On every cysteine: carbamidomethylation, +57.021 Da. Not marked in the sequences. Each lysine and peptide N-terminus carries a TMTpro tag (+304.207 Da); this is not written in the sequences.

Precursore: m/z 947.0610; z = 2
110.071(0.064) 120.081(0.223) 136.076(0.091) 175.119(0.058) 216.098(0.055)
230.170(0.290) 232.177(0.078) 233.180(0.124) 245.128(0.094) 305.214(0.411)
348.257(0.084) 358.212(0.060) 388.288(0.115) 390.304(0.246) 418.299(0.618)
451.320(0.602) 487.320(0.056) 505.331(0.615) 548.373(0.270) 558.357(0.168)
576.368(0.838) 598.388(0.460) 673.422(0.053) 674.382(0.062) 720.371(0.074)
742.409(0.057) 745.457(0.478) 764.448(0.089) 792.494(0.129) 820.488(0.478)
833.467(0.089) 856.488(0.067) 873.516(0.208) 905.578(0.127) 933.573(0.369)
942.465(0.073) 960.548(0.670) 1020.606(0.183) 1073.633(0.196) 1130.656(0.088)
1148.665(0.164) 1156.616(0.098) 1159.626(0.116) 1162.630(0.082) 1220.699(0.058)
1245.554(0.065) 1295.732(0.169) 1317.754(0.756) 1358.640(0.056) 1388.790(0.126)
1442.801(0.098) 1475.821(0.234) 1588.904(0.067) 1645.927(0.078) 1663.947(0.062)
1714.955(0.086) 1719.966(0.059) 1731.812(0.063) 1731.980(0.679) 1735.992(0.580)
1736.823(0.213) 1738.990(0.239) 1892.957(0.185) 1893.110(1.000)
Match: LSAPFISQFFK, confident
Modifications: only the fixed ones
Error: +0.9 ppm
Cleavages seen: 10 of 10
Protein: Adenosine kinase (Adk, Q64640)
Neutral mass: 1892.107 Da
Peptide ends: one end was not made by the enzyme
Assignments: precursor+ 1893.110, b3+ 576.368, y8+ 1317.754, y5+ 960.548, b1+ 418.299, b2+ 505.331, y1+ 451.320, y3+ 745.457, b5+ 820.488, y2+ 598.388, whole tag 305.214, b6+ 933.573, a3+ 548.373, a1+ 390.304, y10+ 1475.821, Imm-F 120.081, y4+ 873.516, y6+ 1073.633, b7+ 1020.606, b9+ 1295.732, b3-H2O+ 558.357, b8+ 1148.665, a5+ 792.494, a6+ 905.578, y9+ 1388.790, b10+ 1442.801, int PF 245.128, b8-H2O+ 1130.656, int PFISQF 720.371, y4-NH3+ 856.488, int PFI 358.212, y7+ 1220.699, b2-H2O+ 487.320, int SQ 216.098, b4+ 673.422

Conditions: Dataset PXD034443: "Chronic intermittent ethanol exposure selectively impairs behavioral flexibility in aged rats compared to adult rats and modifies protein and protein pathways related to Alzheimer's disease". The origin of the sample is Rattus norvegicus. Experimental condition: material: hippocampus; time: young adult (8 weeks old at start); tmt mix: ethanol gavage and water gavage rats; fraction: 6. Protein digestion was performed with trypsin. The instrument was Q Exactive HF.